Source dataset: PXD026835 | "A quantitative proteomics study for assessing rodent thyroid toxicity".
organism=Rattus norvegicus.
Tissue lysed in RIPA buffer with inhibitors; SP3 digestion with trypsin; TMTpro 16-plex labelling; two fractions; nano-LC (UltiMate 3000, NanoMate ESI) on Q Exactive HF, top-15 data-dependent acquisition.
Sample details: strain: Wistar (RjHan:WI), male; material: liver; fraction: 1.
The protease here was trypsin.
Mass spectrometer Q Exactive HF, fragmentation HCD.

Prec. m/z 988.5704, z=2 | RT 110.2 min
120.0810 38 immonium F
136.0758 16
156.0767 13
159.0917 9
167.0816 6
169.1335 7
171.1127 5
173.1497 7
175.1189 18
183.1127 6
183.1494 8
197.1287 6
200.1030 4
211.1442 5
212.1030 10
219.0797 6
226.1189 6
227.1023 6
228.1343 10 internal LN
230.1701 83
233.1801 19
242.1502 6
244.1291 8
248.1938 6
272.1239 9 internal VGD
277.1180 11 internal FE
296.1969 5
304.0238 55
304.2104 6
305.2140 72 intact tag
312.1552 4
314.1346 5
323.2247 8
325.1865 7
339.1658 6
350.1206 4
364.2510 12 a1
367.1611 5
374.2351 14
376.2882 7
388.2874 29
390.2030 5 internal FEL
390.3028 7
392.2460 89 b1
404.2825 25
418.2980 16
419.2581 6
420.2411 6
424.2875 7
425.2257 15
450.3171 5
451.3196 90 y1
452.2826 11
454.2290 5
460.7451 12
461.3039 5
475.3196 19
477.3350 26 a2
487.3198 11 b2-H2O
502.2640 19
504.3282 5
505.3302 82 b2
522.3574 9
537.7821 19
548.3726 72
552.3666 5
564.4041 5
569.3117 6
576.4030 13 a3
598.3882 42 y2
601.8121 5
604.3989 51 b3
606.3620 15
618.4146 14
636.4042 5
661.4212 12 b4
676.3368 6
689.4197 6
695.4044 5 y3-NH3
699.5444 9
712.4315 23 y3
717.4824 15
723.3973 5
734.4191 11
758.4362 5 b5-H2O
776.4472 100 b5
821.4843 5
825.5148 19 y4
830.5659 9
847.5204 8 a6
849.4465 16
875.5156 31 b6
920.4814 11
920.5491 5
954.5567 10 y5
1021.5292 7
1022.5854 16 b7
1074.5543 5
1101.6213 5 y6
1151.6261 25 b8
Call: [+304.2071]-SLVGDVFELNFK[+304.2071]
Match probability: 0.99
Formula: C80[13C]14H148N16[15N]4O25
Precursor error: -0.7 ppm
Matched intensity: 49%
From protein: Dolichyl-diphosphooligosaccharide--protein glycosyltransferase subunit 2 (Rpn2, P25235)
Residues: 326-337
Specificity: one end was not made by the enzyme
Residues whose order the peaks leave open: none